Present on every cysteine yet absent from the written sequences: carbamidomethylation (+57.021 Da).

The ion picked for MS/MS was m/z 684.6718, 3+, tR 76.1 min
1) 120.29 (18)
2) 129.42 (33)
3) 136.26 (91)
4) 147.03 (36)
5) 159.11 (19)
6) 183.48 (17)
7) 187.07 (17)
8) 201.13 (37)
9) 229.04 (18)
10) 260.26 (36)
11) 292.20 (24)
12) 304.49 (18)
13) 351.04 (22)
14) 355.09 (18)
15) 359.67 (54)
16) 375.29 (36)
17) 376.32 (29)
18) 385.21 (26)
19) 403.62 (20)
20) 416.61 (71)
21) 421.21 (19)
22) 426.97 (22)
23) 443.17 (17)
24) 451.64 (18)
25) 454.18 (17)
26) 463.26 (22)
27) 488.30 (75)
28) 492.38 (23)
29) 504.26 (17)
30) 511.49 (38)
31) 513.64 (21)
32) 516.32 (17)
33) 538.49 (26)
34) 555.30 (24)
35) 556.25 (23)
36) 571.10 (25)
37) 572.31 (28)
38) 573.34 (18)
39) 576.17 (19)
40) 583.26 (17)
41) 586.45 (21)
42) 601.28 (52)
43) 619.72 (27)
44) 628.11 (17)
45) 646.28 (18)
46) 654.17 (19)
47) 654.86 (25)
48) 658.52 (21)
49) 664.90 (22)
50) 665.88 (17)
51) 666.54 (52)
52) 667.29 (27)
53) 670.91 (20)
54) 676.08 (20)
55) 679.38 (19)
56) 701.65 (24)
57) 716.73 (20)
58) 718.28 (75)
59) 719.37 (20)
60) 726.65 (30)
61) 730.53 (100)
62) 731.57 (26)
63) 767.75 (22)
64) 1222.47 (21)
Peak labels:
mz,ion
730.53,y6
136.26,Imm-Y
718.28,b6
488.30,y4
359.67,b6 2+
601.28,y5
511.49,y8 2+
375.29,y3
147.03,y1
260.26,y2
726.65,b12 2+
731.57,y6 M+1
719.37,b6 M+1
576.17,y9 2+
159.11,a2
451.64,b8 2+
187.07,b2
516.32,b9 2+
Best match: DAM(ox)QQQLAEYQELLDIK 0.99
Modified residues: oxidation on M3
Calculated monoisotopic mass: 2050.9881 Da
Share of listed intensity explained: 41%
Bonds covered: 10 of 16
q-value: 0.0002

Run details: The sample was taken from Mus musculus. The sample: material: retina; genotype: RhoP23H/WT heterozygous; health: retinitis pigmentosa model (autosomal dominant). The proteins underwent trypsin digestion. MS2 spectra: HCD, acquired on Orbitrap Fusion Lumos. Fragments were measured at unit resolution, so match them within 0.5 m/z.